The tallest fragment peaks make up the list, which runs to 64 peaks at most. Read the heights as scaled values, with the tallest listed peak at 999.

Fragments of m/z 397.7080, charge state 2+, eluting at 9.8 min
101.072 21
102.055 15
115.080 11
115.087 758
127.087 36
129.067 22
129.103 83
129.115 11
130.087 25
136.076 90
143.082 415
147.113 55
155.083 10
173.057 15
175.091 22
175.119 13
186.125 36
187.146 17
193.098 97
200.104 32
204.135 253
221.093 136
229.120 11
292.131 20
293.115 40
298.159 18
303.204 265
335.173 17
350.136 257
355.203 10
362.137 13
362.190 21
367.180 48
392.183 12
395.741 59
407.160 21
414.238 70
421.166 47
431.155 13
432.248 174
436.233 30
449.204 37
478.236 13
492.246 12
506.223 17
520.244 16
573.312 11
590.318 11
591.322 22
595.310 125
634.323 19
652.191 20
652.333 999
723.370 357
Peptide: AAGYEVGK
How sure: almost certain, 99%
Modified residues: none
Calculated monoisotopic mass: 793.3970 Da
Explained intensity: 90%
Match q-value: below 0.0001
Protein match: Phosphoglycerate kinase (pgk, P62412)
Protein's organism: Nitratidesulfovibrio vulgaris
Residues the ladder does not order: none
Explained peaks: 101.07 int AG-CO | 102.06 imm. E | 115.09 a2 | 129.07 int AG | 129.10 y1-H2O | 130.09 y1-NH3 | 136.08 imm. Y | 143.08 b2 | 147.11 y1 | 186.13 y2-H2O | 193.10 int GY-CO | 200.10 b3 | 204.14 y2 | 221.09 int GY | 229.12 int EV | 292.13 int AGY | 293.12 int YE | 298.16 y5++ | 303.20 y3 | 350.14 int GYE | 362.19 y7++ | 392.18 int YEV | 414.24 y4-H2O | 432.25 y4 | 449.20 int GYEV | 595.31 y5 | 634.32 y6-H2O | 652.33 y6 | 723.37 y7

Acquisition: Species in the dataset: Nitratidesulfovibrio vulgaris str. Hildenborough and Methanococcus maripaludis S2. Digested with trypsin. Setup: Orbitrap Exploris 480, HCD.